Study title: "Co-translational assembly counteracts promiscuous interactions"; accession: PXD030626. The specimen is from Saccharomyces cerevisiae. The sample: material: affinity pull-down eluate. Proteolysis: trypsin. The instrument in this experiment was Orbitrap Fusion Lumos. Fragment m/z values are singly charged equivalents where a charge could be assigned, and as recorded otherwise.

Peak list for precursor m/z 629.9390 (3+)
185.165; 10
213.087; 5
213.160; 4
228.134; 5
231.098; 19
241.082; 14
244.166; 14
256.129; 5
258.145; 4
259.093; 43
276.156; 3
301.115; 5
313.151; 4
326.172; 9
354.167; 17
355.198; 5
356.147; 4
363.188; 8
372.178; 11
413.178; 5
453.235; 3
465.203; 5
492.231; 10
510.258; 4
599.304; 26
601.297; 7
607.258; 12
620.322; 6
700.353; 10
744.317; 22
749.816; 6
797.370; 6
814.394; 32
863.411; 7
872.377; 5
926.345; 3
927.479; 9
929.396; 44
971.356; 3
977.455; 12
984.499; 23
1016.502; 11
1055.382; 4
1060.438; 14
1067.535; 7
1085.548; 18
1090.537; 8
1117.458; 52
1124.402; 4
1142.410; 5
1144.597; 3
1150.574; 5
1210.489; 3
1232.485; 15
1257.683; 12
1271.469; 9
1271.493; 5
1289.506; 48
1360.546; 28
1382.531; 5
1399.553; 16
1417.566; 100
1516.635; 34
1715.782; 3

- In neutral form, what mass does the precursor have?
  1886.795 Da, where the mass equals 3 times (m/z − 1.00728).

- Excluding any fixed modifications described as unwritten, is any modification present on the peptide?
  No, none.

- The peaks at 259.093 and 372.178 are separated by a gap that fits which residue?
  Difference 113.085, in line with leucine or isoleucine (L/I) (residue mass 113.084).

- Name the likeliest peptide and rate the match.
  EEIVGAGDGMGQHDESEK
Confidence in the match: near certain

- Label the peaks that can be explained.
  y(2) = 276.156, y(3) = 363.188, y(4) = 492.231, y(5) = 607.258, y(6) = 744.317, y(7) = 872.377, y(8) = 929.396, y(8)^2 = 465.203, y(9) = 1060.438, y(10) = 1117.458, y(11) = 1232.485, y(12) = 1289.506, y(13) = 1360.546, y(14) = 1417.566, y(15) = 1516.635, b(2) = 259.093, b(3) = 372.178, b(6) = 599.304, y(2)-18 = 258.145, y(12)-18 = 1271.493, y(14)-18 = 1399.553, y(15)-18^2 = 749.816, b(2)-18 = 241.082, b(3)-18 = 354.167, b(4)-18 = 453.235, b(5)-18 = 510.258, a(2) = 231.098, int. IV-28 = 185.165, int. IV = 213.160, int. VGA = 228.134, int. GAGD = 301.115